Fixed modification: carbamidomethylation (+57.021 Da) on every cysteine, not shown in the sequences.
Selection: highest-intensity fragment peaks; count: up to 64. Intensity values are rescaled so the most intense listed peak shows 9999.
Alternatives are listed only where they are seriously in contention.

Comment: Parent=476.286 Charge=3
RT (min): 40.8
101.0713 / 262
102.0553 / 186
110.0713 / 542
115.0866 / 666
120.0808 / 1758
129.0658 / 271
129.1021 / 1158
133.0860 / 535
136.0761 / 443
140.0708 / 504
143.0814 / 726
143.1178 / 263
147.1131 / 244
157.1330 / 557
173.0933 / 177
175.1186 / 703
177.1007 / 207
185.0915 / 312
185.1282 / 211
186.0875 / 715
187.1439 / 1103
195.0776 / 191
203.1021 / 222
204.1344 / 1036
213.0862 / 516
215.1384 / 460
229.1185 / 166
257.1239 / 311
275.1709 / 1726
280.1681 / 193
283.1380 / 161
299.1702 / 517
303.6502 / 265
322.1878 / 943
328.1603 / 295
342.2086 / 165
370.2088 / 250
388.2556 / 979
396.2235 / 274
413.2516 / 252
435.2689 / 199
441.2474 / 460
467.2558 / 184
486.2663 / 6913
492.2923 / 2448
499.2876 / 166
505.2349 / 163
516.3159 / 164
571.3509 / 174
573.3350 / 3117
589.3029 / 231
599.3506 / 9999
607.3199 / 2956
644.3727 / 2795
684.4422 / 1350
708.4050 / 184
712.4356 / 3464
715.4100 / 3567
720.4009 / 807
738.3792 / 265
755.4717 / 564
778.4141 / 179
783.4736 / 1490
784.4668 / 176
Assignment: RLTDLIAAGQLAGK
Assignment confidence: very strong
Competing matches: none in contention
Mods: none; Backbone bonds with an ion: 10 of 13; Measured neutral mass: 1425.836 Da
Ion assignments:
m/z 101.07: imm. Q
m/z 115.09: internal AA-CO
m/z 129.07: internal AG
m/z 129.10: y1-H2O
m/z 143.08: internal AA
m/z 147.11: y1
m/z 157.13: internal IA-CO
m/z 185.13: internal IA
m/z 186.09: internal GQ
m/z 187.14: internal LT-CO
m/z 204.13: y2
m/z 215.14: internal LT
m/z 229.12: internal DL
m/z 257.12: internal AGQ
m/z 275.17: y3
m/z 299.17: internal GQL
m/z 328.16: internal AAGQ
m/z 370.21: internal AGQL
m/z 388.26: y4
m/z 486.27: b4
m/z 499.29: y5-NH3
m/z 516.32: y5
m/z 573.34: y6
m/z 599.35: b5
m/z 644.37: y7
m/z 684.44: a6
m/z 712.44: b6
m/z 715.41: y8
m/z 783.47: b7

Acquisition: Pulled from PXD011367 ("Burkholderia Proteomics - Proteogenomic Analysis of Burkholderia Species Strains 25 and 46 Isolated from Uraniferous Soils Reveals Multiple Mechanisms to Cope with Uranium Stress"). The biological source of the sample is Burkholderia sp. H5.7(2011). Sample conditions: strain: SRS-46; genome: SAMN08567954; material: cells; treatment: uranyl nitrate; dose: 1000 µM uranium; time: 1 day; medium: 4 M medium with 0.04% yeast extract. Digestion of the proteins employed trypsin. The instrument in this experiment was Q Exactive.